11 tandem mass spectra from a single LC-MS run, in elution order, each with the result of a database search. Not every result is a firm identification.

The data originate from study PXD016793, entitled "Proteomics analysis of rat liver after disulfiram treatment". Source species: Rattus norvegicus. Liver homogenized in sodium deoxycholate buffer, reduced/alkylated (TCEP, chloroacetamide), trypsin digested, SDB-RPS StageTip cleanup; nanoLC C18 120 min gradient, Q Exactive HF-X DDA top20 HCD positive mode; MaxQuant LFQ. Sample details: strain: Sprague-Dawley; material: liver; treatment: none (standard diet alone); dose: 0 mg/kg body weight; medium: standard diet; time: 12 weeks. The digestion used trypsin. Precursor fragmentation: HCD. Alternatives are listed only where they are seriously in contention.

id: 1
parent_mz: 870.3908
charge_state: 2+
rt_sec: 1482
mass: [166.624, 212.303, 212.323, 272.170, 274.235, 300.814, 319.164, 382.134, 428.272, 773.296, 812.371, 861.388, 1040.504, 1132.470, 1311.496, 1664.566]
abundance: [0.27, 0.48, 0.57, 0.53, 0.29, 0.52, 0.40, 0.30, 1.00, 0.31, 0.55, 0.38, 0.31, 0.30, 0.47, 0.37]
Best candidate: DHESTEGPGTGQDRPR picked at isotope +1
Chance of being right: 90%
Chemical formula: C68H107N25O29
Bond coverage: 5 of 15
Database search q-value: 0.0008
Precursor neutral mass: 1738.767 Da (M+1 peak)
Fragment matches: 272.170 (y2), 382.134 (b3), 428.272 (y3), 812.371 (y15^2), 1040.504 (y10), 1311.496 (b13)

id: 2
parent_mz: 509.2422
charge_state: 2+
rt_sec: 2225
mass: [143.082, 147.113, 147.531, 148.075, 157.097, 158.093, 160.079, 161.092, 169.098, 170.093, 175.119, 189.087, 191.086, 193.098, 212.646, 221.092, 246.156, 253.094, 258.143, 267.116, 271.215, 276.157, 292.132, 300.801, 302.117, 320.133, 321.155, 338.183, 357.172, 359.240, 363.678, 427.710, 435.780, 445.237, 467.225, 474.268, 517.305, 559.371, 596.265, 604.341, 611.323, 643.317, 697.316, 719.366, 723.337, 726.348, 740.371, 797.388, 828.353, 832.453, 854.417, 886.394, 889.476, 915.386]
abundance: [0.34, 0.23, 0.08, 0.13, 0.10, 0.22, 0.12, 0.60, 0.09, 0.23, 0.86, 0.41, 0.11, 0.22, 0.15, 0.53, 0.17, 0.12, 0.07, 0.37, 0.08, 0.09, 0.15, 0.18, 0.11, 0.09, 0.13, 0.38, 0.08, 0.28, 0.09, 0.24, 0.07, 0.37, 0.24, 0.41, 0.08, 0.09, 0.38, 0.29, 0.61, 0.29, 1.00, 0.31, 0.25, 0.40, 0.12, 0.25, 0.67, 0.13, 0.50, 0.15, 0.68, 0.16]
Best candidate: YGADHDLAR
Chance of being right: 99%
Chemical formula: C43H64N14O15
Precursor error: +2.2 ppm
Bond coverage: 8 of 8
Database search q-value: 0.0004
Precursor neutral mass: 1016.470 Da
Fragment matches: 158.093 (y1-NH3), 175.119 (y1), 193.098 (a2), 221.092 (b2), 246.156 (y2), 292.132 (b3), 359.240 (y3), 363.678 (y6^2), 427.710 (y8^2), 474.268 (y4), 611.323 (y5), 726.348 (y6), 797.388 (y7), 854.417 (y8)

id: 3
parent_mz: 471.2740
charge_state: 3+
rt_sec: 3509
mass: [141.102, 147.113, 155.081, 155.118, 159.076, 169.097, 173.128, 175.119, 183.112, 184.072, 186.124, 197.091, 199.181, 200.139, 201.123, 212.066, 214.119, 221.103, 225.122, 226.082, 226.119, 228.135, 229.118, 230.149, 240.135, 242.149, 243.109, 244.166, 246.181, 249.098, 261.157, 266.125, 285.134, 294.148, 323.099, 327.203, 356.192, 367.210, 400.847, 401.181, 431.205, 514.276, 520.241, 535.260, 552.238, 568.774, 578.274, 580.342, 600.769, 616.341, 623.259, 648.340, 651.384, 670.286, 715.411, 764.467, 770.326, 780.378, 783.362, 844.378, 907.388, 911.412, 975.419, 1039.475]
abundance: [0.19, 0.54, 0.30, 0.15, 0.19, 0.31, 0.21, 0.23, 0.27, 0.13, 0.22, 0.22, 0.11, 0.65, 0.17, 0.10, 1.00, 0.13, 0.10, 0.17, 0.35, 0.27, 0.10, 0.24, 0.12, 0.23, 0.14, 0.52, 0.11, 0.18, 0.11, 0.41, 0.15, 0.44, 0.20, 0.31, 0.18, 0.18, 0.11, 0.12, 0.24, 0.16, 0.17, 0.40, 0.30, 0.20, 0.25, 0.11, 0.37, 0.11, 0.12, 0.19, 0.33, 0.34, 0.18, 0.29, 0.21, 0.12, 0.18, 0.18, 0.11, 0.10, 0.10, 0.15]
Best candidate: HQPTAIIAK(+57.02)TFK
Chance of being right: 70%
Alternatives: anything else (confidence 30%)
Precursor neutral mass: 1410.800 Da
Fragment matches: 147.113 (y1), 249.098 (b2-NH3), 266.125 (b2), 535.260 (b5), 580.342 (y4), 648.340 (b6), 651.384 (y5), 764.467 (y6)

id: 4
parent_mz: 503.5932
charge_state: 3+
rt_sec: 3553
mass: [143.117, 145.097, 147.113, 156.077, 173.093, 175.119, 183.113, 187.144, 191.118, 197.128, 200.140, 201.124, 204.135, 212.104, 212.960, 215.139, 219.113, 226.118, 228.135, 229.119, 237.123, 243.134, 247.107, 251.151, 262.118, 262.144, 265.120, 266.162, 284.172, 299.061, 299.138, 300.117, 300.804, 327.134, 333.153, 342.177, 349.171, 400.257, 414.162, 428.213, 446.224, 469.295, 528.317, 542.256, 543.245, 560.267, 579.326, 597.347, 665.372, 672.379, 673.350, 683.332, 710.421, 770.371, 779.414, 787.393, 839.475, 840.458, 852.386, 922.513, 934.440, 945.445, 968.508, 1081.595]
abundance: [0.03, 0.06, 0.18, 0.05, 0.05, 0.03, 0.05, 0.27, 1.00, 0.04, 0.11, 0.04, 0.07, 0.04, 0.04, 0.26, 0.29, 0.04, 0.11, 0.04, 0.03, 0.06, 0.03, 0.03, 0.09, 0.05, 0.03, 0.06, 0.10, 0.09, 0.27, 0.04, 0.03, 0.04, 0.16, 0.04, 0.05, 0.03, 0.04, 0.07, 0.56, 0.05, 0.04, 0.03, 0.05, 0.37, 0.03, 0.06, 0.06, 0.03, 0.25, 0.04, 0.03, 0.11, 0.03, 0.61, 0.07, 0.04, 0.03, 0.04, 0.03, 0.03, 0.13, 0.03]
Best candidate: YYTLEEIQK(+57.02)HK
Chance of being right: 40%
Alternatives: anything else (confidence 60%)
Precursor neutral mass: 1507.758 Da
Fragment matches: 147.113 (y1), 266.162 (y2-H2O), 284.172 (y2), 299.138 (a2), 327.134 (b2), 469.295 (y3), 597.347 (y4), 673.350 (y10^2), 710.421 (y5), 839.475 (y6), 968.508 (y7), 1081.595 (y8)

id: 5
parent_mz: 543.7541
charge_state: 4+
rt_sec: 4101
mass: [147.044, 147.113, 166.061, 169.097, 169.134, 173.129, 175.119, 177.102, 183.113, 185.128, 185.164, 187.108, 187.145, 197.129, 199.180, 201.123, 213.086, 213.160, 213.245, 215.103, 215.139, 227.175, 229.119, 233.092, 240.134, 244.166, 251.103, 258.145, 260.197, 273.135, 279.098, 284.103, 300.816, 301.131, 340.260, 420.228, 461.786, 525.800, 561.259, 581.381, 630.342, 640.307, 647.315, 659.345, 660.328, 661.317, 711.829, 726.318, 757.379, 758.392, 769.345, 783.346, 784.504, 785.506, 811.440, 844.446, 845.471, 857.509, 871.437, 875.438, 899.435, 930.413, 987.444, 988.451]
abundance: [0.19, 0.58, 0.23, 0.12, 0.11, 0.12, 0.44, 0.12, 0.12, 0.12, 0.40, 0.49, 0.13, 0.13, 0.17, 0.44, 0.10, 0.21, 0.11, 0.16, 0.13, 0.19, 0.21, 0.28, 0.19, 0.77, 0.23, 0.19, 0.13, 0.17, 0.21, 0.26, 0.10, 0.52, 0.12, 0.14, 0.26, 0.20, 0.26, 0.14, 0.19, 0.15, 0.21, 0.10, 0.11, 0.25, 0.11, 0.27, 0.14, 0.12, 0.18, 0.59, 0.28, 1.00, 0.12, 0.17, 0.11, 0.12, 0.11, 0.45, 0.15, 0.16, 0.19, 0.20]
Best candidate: YDVEKDEPVRDAN(+0.98)GYC(+57.02)IK
Chance of being right: 85%
Alternatives: anything else (confidence 15%)
Chemical formula: C93H142N24O34S
Precursor error: +1.5 ppm
Bond coverage: 8 of 17
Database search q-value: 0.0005
Precursor neutral mass: 2170.987 Da
Fragment matches: 147.113 (y1), 251.103 (a2), 260.197 (y2), 279.098 (b2), 420.228 (y3), 640.307 (y5), 647.315 (y11^2), 711.829 (y12^2), 769.345 (y13^2)

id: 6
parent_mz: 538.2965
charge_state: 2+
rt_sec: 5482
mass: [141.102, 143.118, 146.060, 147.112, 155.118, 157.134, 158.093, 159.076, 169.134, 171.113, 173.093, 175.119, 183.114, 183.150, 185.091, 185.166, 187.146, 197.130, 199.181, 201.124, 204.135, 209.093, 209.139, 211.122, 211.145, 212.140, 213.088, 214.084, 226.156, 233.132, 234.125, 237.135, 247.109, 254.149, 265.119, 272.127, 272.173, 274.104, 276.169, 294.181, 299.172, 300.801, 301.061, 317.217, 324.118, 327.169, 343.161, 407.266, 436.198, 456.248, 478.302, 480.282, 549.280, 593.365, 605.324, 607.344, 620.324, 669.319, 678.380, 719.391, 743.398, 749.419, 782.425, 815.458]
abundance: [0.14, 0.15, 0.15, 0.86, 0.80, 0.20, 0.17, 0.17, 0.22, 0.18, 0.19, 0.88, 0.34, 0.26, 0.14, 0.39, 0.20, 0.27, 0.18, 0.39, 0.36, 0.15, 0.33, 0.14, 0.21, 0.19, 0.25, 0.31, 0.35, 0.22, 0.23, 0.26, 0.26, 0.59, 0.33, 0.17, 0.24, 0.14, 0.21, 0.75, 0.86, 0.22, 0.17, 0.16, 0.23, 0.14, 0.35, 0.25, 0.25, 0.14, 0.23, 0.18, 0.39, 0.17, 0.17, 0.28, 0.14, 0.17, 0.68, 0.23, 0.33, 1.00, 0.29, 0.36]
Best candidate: S(-18.01)GSLAAEAIFK
Chance of being right: 45%
Alternatives: SGS(-18.01)LAAEAIFK (confidence 45%); anything else (confidence 10%)
These differ only in where the modification sits.
Precursor neutral mass: 1074.578 Da
Fragment matches under the best match: 147.112 (y1), 214.084 (b3), 272.127 (int. AAE), 276.169 (y2-H2O), 294.181 (y2), 299.172 (a4), 327.169 (b4), 343.161 (int. AAEA), 407.266 (y3), 478.302 (y4), 607.344 (y5), 669.319 (b8), 678.380 (y6), 749.419 (y7)

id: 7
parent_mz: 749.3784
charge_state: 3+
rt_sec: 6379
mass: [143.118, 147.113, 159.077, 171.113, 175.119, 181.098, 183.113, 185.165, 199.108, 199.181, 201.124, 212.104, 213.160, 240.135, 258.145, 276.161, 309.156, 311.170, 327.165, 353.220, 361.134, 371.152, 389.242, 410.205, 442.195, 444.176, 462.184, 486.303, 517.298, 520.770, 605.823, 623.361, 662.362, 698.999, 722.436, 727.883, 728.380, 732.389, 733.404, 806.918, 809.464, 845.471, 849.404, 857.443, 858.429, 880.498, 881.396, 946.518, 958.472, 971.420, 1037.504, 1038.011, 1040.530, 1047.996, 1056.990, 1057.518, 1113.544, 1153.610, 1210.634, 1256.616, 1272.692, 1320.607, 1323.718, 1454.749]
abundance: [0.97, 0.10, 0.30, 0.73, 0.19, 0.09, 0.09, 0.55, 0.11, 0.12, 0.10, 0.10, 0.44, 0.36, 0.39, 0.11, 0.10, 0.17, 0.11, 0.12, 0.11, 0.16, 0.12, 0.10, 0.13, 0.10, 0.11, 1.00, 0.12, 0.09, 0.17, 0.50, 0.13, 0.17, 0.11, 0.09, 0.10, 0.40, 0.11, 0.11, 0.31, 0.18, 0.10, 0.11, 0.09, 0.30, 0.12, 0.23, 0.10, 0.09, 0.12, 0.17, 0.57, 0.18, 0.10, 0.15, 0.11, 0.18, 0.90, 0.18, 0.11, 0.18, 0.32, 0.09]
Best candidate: AVSASDTGTMLGLC(+57.02)ASVHPLTR picked at isotope +2
Chance of being right: 99%
Chemical formula: C93H158N28O32S2
Bond coverage: 16 of 21
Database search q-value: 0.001
Precursor neutral mass: 2245.113 Da (M+2 peak)
Fragment matches: 143.118 (a2), 159.077 (int. SA), 171.113 (b2), 175.119 (y1), 240.135 (b3-H2O), 258.145 (b3), 311.170 (b4-H2O), 361.134 (int. SASD), 486.303 (y4), 520.770 (y9^2), 605.823 (y11^2), 623.361 (y5), 662.362 (y12^2), 722.436 (y6), 727.883 (y13^2), 728.380 (y13^2 isotope), 806.918 (y15^2), 809.464 (y7), 857.443 (y16^2), 880.498 (y8), 958.472 (y18^2), 1037.504 (y20^2), 1038.011 (y20^2 isotope), 1040.530 (y9), 1153.610 (y10), 1210.634 (y11), 1323.718 (y12), 1454.749 (y13)

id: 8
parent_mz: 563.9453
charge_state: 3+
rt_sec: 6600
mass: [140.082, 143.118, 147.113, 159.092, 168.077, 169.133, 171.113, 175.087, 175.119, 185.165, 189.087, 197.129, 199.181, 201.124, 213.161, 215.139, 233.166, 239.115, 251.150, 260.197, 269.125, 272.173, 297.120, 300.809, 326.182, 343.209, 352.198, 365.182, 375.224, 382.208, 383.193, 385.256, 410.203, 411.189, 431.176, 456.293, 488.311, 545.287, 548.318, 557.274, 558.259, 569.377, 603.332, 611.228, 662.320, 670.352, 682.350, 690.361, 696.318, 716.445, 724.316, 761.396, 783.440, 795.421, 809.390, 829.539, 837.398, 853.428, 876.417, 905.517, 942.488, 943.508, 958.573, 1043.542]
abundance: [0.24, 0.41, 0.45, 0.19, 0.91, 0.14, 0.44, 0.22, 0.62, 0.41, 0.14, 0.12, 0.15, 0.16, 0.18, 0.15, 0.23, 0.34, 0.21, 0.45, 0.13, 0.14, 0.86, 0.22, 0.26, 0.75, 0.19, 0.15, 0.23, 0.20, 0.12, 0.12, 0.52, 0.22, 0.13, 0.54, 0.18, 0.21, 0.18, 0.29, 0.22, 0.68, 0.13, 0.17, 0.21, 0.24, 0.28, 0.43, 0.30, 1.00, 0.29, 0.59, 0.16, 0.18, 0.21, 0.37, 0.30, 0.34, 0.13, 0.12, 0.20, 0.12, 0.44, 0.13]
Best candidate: AGTEETILYSDIDLK plus a sodium ion in place of a proton (+21.982 Da), site not determined
Chance of being right: 90%
Precursor neutral mass: 1688.814 Da
Fragment matches: 147.113 (y1), 260.197 (y2), 375.224 (y3), 488.311 (y4), 603.332 (y5), 611.228 (b6), 690.361 (y6), 696.318 (a7), 724.316 (b7), 837.398 (b8), 853.428 (y7)

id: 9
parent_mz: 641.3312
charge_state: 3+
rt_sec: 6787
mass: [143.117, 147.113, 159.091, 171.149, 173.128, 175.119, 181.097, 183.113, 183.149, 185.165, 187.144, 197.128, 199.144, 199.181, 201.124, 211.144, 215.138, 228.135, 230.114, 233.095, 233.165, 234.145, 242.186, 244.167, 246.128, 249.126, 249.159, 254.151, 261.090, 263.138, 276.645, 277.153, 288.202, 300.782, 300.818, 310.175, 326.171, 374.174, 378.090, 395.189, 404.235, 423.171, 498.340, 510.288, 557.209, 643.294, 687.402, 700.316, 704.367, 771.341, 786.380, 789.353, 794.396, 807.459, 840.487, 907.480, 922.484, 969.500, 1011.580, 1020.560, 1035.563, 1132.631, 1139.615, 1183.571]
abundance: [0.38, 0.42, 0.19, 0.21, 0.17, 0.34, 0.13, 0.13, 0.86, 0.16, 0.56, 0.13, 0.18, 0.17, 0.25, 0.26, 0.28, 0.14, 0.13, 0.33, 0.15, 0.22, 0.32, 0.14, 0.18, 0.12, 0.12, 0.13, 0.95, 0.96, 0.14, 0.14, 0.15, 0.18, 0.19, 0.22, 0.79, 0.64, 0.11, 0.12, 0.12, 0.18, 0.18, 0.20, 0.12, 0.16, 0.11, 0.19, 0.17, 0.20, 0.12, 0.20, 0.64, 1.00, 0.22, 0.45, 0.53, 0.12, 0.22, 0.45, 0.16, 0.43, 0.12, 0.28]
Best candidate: TLQGTC(+57.02)GAPIDPSIYLSK picked at isotope +1
Chance of being right: 90%
Chemical formula: C84H137N21O28S
Bond coverage: 8 of 17
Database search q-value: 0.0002
Precursor neutral mass: 1920.972 Da (M+1 peak)
Fragment matches: 147.113 (y1), 187.144 (a2), 197.128 (b2-H2O), 215.138 (b2), 234.145 (y2), 326.171 (b3-NH3), 404.235 (y7^2), 510.288 (y4), 643.294 (b6-H2O), 700.316 (b7-H2O), 771.341 (b8-H2O), 789.353 (b8), 807.459 (y7), 922.484 (y8), 1035.563 (y9), 1132.631 (y10)

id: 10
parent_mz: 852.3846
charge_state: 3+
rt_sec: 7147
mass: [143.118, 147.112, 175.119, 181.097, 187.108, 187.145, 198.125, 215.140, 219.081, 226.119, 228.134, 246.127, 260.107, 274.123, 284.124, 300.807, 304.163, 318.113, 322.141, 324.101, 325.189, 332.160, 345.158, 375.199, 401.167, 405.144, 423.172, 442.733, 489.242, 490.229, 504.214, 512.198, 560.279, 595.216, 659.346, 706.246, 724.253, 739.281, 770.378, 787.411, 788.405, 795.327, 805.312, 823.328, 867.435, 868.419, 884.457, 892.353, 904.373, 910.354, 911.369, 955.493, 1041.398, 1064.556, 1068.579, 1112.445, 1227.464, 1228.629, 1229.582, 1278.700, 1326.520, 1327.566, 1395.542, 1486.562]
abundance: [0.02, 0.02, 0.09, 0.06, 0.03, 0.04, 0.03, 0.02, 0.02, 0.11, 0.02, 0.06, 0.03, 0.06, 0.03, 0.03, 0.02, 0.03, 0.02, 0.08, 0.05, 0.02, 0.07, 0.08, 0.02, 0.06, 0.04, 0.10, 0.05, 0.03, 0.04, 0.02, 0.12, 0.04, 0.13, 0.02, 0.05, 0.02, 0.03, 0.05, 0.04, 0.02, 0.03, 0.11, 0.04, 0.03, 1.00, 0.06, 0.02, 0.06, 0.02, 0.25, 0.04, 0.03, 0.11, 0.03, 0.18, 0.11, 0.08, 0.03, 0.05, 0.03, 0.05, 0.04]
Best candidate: YC(+57.02)VGDEVSMADVC(+57.02)LAPQVANAER picked at isotope +1
Chance of being right: 99%
Chemical formula: C105H168N30O38S3
Bond coverage: 20 of 22
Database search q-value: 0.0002
Precursor neutral mass: 2554.132 Da (M+1 peak)
Fragment matches: 175.119 (y1), 187.108 (int. VS), 198.125 (int. PQ-CO), 219.081 (int. SM), 226.119 (int. PQ), 228.134 (int. QV), 246.127 (int. C(+57.02)L-CO), 260.107 (int. C(+57.02)V), 274.123 (int. C(+57.02)L), 304.163 (y2), 318.113 (int. MAD), 324.101 (b2), 325.189 (int. PQV), 345.158 (int. C(+57.02)LA), 375.199 (y3), 401.167 (int. VGDE), 405.144 (int. SMAD), 423.172 (b3), 442.733 (y8^2), 489.242 (y4), 560.279 (y5), 595.216 (b5), 659.346 (y6), 706.246 (b6-H2O), 724.253 (b6), 770.378 (y7-NH3), 787.411 (y7), 805.312 (b7-H2O), 823.328 (b7), 867.435 (y8-NH3), 884.457 (y8), 892.353 (b8-H2O), 910.354 (b8), 955.493 (y9), 1041.398 (b9), 1068.579 (y10), 1112.445 (b10), 1227.464 (b11), 1326.520 (b12), 1486.562 (b13)

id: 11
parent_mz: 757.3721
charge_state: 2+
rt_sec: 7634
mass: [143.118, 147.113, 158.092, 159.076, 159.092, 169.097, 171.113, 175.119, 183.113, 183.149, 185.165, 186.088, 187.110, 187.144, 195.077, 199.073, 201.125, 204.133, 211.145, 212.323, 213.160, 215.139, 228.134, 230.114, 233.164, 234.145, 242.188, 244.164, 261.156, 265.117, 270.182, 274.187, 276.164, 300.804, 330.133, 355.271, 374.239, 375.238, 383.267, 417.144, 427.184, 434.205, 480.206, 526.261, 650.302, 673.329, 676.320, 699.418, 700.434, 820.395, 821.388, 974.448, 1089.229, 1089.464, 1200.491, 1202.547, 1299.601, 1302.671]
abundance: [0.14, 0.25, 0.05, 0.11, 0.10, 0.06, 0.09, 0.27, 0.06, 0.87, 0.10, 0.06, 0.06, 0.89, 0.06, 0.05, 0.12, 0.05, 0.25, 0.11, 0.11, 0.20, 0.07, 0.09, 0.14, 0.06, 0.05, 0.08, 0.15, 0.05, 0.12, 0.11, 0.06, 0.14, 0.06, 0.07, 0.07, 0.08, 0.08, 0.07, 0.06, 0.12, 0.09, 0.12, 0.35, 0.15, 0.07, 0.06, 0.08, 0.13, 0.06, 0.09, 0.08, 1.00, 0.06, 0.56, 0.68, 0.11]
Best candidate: TIPIDGD(-18.01)FFSYTR
Chance of being right: 75%
Alternatives: TIPID(-18.01)GDFFSYTR (confidence 15%)
These differ only in where the modification sits.
Precursor neutral mass: 1512.730 Da
Fragment matches under the best match: 158.092 (y1-NH3), 175.119 (y1), 183.149 (int. IP-CO), 187.144 (a2), 211.145 (int. IP), 215.139 (b2), 265.117 (int. YT), 276.164 (y2), 480.206 (int. PIDGD(-18.01)), 526.261 (y4), 650.302 (y11^2), 673.329 (y5), 820.395 (y6), 1089.464 (y9), 1202.547 (y10), 1299.601 (y11)